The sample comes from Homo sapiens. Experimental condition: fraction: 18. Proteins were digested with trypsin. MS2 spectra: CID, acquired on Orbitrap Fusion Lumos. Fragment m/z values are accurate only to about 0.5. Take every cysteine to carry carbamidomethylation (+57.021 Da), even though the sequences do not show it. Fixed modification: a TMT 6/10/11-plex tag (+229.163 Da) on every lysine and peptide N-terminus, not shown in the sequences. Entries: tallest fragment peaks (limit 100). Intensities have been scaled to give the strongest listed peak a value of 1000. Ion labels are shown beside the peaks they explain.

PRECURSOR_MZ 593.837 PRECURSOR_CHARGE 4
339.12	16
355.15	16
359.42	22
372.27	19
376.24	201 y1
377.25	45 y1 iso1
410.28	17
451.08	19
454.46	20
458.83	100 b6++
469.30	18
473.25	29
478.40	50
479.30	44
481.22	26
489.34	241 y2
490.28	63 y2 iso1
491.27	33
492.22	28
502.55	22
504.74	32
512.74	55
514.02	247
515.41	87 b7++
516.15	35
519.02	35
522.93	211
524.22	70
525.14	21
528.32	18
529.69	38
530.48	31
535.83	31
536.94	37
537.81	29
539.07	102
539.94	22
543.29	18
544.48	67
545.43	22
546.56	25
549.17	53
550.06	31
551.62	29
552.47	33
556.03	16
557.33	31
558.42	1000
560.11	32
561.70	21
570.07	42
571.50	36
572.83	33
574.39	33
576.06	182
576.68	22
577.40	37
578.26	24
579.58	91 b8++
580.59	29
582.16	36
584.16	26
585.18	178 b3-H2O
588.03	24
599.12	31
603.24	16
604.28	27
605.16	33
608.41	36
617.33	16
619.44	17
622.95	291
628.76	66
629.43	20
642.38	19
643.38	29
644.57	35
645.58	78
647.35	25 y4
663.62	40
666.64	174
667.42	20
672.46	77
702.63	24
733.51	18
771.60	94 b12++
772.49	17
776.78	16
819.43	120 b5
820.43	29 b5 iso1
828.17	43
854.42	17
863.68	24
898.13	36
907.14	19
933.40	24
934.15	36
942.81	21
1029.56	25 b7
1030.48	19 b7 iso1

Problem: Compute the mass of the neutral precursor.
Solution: 2371.319 Da, where the mass equals 4 times (m/z − 1.00728).

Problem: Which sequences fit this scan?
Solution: IMETDPLQQGQALASALK
Est. probability: 0.99
Next best: none found

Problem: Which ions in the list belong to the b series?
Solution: b5, b6, b7, b8 and b12.